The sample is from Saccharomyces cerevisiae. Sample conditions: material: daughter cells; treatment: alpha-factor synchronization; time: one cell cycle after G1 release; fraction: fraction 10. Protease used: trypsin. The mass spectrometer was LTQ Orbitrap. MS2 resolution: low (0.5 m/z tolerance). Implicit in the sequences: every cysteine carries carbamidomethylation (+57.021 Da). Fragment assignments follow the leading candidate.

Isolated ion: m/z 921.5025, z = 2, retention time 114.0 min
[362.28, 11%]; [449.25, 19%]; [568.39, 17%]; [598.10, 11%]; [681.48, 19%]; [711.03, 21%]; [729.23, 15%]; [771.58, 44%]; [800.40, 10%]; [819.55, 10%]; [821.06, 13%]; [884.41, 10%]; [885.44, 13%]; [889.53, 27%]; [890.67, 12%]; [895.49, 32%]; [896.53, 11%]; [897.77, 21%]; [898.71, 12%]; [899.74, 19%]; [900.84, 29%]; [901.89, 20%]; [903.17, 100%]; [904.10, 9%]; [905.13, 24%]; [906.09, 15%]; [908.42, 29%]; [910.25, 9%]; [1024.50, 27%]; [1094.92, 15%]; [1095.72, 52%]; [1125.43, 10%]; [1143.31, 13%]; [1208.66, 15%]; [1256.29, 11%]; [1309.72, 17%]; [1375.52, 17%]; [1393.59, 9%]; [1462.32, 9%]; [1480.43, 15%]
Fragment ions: y6 568.39, y7 681.48, b7-H2O 729.23, b8-H2O 800.40, y9 895.49, y9 13C 896.53, y10 1024.50, y11 1095.72, y12 1208.66, y13 1309.72
Putative IDs:
* SVSMQTIAETIILSSAGK(+6)	highly likely
Calculated mass: 1840.9911 Da
Mass error: -0.4 ppm
Matched intensity: 27%
Species: Saccharomyces cerevisiae
Neutral mass: 1840.990 Da